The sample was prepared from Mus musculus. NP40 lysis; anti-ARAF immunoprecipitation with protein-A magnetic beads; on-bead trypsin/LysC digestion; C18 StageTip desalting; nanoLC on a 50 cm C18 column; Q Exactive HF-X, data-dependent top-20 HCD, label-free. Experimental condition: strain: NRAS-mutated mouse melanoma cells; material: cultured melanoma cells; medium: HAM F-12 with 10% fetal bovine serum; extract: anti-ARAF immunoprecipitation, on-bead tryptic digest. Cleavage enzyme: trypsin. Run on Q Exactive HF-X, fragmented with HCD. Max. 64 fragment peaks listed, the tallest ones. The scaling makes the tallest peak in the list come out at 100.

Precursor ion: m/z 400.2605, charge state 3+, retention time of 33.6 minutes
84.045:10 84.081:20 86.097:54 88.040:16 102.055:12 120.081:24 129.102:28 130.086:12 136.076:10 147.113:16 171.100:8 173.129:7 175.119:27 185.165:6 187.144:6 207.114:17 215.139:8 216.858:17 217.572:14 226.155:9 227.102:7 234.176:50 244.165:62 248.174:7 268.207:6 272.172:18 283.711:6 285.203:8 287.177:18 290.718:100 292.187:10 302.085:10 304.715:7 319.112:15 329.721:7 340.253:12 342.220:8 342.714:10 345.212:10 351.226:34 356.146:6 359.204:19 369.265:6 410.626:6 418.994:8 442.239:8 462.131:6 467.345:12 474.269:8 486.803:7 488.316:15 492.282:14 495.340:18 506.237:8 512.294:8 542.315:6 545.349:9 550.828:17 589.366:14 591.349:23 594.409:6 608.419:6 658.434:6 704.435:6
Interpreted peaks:
| m/z | ion |
|---|---|
| 147.113 | y1 +K |
| 244.165 | y2 +P |
| 345.212 | y3 +T |
| 492.282 | y4 +F |
| 591.349 | y5 +V |
| 704.435 | y6 +I |
| 285.203 | b2 +RK |
| 495.340 | b4 +PL |
| 248.174 | b4²⁺ |
| 608.419 | b5 +I |
| 304.715 | b5²⁺ |
| 129.102 | y1-H2O |
| 130.086 | y1-NH3 |
| 226.155 | y2-H2O |
| 474.269 | y4-H2O |
| 467.345 | a4 |
| 84.081 | Imm-K-NH3 |
| 86.097 | Imm-L/I |
| 120.081 | Imm-F |
Best hit: RKPLIVFTPK
Estimated probability: 0.99
PTMs: none
Bond coverage: 7 of 9
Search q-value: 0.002
Specificity: one end was not made by the enzyme
Order not shown by the fragments: R1-K2, P3-L4